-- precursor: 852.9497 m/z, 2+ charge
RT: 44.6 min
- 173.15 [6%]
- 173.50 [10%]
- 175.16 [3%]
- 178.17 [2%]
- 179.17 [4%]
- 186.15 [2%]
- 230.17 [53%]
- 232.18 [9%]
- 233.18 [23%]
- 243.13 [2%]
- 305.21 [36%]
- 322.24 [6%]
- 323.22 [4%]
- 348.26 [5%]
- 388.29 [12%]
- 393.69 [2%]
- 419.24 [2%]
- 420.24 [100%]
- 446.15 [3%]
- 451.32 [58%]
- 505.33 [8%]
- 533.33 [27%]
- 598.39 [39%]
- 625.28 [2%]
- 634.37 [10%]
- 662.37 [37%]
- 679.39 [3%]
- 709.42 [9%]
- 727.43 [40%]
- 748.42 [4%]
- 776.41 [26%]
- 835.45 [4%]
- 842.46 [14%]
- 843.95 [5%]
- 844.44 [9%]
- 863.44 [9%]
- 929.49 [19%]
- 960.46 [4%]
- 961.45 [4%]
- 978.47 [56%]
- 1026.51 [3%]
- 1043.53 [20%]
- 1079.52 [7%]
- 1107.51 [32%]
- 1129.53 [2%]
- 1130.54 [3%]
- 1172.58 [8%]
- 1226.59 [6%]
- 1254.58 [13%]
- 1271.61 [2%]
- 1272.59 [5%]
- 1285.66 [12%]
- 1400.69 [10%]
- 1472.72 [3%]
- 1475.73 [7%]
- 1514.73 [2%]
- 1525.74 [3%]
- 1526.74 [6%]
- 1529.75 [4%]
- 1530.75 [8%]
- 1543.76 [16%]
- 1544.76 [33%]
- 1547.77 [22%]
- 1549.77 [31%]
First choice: (tmtpro)-DLENSDEFK(tmtpro)
Estimated confidence: 0.99
Close rivals: -
Chemical formula: C62[13C]14H119N13[15N]4O26 | Calculated monoisotopic mass: 1703.8863 Da | Matched intensity: 67% | Backbone bonds with an ion: 8 of 8 | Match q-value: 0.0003 | From protein: BMP/retinoic acid-inducible neural-specific protein 1 (Brinp1, Q925T8) | Protein positions: 303-311 | Species: Rattus norvegicus
Annotation:
  243.13 int. LE
  305.21 tag ion
  420.24 b1
  446.15 int. ENSD
  451.32 y1
  505.33 a2
  533.33 b2
  598.39 y2
  634.37 a3
  662.37 b3
  709.42 y3-H2O
  727.43 y3
  748.42 a4
  776.41 b4
  835.45 a5
  842.46 y4
  843.95 precursor-H2O²⁺
  844.44 precursor-NH3²⁺
  863.44 b5
  929.49 y5
  960.46 b6-H2O
  961.45 b6-NH3
  978.47 b6
  1026.51 y6-NH3
  1043.53 y6
  1079.52 a7
  1107.51 b7
  1172.58 y7
  1226.59 a8
  1254.58 b8
  1285.66 y8

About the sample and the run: Sample from Rattus norvegicus. Whole brain lysed in urea, Lys-C and trypsin digestion, 11-plex or 16-plex TMT labelling, offline basic reversed-phase fractionation, acidic LC-MS/MS on Orbitrap Fusion. Experimental condition: material: whole brain. The peptides result from digestion with trypsin. These are HCD spectra acquired on Orbitrap Fusion.